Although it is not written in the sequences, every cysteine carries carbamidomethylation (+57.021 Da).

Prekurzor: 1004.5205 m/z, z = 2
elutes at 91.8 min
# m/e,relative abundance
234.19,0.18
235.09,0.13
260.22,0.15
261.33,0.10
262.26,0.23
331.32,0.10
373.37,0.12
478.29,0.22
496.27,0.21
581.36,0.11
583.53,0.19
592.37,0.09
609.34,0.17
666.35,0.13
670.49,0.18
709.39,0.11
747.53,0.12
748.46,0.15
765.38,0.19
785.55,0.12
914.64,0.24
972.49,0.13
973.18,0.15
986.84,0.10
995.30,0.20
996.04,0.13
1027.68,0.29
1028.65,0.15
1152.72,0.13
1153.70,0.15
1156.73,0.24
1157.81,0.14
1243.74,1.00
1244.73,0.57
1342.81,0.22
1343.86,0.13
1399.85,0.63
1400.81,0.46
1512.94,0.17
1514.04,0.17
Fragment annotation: y2 +LK at 260.22, y3 +L at 373.37, y5 +PL at 583.53, y6 +S at 670.49, y7 +D at 785.55, y8 +E at 914.64, y9 +L at 1027.68, y10 +E at 1156.73, y11 +S at 1243.74, y12 +V at 1342.81, y13 +G at 1399.85, y14 +L at 1512.94, b2 +NF at 262.26, b4 +SM(ox) at 496.27, b5 +L at 609.34, b6 +G at 666.35, b7 +V at 765.38, b3-H2O at 331.32, b4-H2O at 478.29, b5-NH3 at 592.37, b7-H2O at 747.53, b7-NH3 at 748.46, a2 at 234.19, a5 at 581.36, y9 13C at 1028.65, y10 13C at 1157.81, y11 13C at 1244.73, y12 13C at 1343.86, y13 13C at 1400.81, y14 13C at 1514.04
Best match: NFSM(ox)LGVSELEDSPLLLK - 0.99
Modifications: oxidation on M4
Calculated mass: 2007.0234 Da
Precursor error: +1.5 ppm
Matched intensity: 84%
Bond coverage: 13 of 17
Residues whose order the peaks leave open: N1-F2, S3-M4, P14-L15, L17-K18

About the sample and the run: This one is from Arabidopsis thaliana. Experimental condition: material: seedlings; time: 10 days old. Protease used: trypsin. Run on Orbitrap Fusion. Fragments were measured at unit resolution, so match them within 0.5 m/z.